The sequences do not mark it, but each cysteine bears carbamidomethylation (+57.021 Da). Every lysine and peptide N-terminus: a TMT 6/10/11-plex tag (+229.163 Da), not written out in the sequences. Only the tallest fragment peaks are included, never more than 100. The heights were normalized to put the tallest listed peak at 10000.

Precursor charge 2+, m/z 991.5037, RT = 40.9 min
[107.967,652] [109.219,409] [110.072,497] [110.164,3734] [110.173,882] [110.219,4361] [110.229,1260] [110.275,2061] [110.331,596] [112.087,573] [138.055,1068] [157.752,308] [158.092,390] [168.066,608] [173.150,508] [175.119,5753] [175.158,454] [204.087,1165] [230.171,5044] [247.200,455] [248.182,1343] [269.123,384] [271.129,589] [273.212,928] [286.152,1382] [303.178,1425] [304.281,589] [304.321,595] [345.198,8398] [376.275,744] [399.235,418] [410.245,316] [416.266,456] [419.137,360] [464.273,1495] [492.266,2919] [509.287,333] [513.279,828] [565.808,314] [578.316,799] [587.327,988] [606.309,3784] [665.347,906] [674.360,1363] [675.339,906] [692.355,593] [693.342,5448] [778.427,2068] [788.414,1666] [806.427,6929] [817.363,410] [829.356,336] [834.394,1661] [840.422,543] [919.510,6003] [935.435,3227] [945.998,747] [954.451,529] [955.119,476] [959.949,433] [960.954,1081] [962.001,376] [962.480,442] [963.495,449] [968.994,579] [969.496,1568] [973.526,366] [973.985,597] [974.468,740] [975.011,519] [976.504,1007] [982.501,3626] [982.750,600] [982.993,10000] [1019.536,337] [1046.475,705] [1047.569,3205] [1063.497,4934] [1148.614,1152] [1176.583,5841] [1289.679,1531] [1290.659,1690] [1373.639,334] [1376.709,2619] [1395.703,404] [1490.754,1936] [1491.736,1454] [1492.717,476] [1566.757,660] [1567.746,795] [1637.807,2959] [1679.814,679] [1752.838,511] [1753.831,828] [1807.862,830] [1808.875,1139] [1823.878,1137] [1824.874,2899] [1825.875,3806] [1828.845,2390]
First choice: DFNSIIQTCSGNIQR
Posterior probability: 99%
Modifications: only the fixed ones
Molecular formula: C80[13C]4H137N24[15N]O28S
Calculated monoisotopic mass: 1980.9890 Da
Share of listed intensity explained: 65%
Bonds covered: 13 of 14
Protein match: Syntaxin-12 (Stx12, G3V7P1)
Residues: 21-35
Neutral mass: 1980.993 Da
Residues the ladder does not order: G11-N12
Peak labels:
m/z 982.993: precursor-NH3++
m/z 345.198: b1
m/z 806.427: b5
m/z 919.510: b6
m/z 1176.583: y10
m/z 175.119: y1
m/z 693.342: b4
m/z 230.171: tag ion
m/z 1063.497: y9
m/z 606.309: b3
m/z 982.501: precursor-H2O++
m/z 935.435: y8
m/z 1047.569: b7
m/z 1637.807: y14
m/z 492.266: b2
m/z 1376.709: y12
m/z 778.427: a5
m/z 1490.754: y13
m/z 788.414: b5-H2O
m/z 834.394: y7
m/z 1289.679: y11
m/z 464.273: a2
m/z 303.178: y2
m/z 286.152: y2-NH3
m/z 674.360: y6
m/z 1148.614: b8
m/z 587.327: y5
m/z 665.347: a4
m/z 675.339: b4-H2O
m/z 513.279: y4-NH3
m/z 578.316: a3
m/z 1046.475: y9-NH3
m/z 1679.814: b13
m/z 1566.757: b12
m/z 112.087: immonium R-NH3
m/z 416.266: y3
m/z 399.235: y3-NH3
m/z 817.363: y7-NH3
m/z 158.092: y1-NH3
m/z 419.137: internal CSGN

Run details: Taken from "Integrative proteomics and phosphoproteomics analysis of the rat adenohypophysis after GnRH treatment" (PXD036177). Sample source (organism): Rattus norvegicus. Adenohypophysis lysed in 8 M urea, reduced, alkylated, trypsin digested, TMT labelled, high-pH reverse-phase fractionated, IMAC phosphopeptide enrichment; EASY-nLC 1200 nanoLC coupled to Q Exactive HF-X, DDA, MaxQuant. Sample details: material: adenohypophysis; multiplexed conditions: negative control and GnRH (gonadorelin) treated. For digestion, trypsin was used. These are HCD spectra.